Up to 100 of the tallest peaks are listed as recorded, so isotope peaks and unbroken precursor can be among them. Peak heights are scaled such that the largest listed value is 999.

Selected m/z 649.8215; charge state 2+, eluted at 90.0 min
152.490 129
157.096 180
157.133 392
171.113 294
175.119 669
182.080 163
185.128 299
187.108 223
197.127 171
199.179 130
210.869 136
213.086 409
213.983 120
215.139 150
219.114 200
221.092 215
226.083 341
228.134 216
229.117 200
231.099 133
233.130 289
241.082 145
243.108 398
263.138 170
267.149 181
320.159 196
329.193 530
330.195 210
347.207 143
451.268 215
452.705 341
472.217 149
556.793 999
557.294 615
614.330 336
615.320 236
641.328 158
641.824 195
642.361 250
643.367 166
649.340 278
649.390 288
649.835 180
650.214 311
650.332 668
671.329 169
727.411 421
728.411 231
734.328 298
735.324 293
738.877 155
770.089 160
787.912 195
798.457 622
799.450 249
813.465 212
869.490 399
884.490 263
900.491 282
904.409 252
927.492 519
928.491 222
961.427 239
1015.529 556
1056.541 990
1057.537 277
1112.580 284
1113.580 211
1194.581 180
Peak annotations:
175.119 → y1+
226.083 → b2-NH3+
243.108 → b2+
451.268 → y3+
614.330 → y4+
727.411 → y5+
728.411 → y5+ iso1
798.457 → y6+
927.492 → y7+
928.491 → y7+ iso1
1056.541 → y8+
1057.537 → y8+ iso1
Proposed sequence: NQEEALYLYR
Probability: 99%
Elemental formula: C58H87N15O19
Calculated monoisotopic mass: 1297.6303 Da
Error: -1.4 ppm
Intensity explained: 26%
Backbone bonds with an ion: 7 of 9
Protein match: Aminodeoxyfutalosine synthase (mqnE, O66888)
Position in protein: 31-40
Protein's organism: Aquifex aeolicus
Neutral mass: 1297.628 Da
Termini: one end was not made by the enzyme
Stretches of unproven order: N1-Q2, L8-Y9

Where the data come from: Organism: Aquifex aeolicus. Recorded for this sample: strain: VF5; material: cells; medium: SME mineral medium with thiosulfate under H2/CO2; time: late exponential phase; extract: total protein extract (5% SDS), S-Trap digestion. Proteins were digested with trypsin. The instrument was Q Exactive, and the fragmentation method was HCD.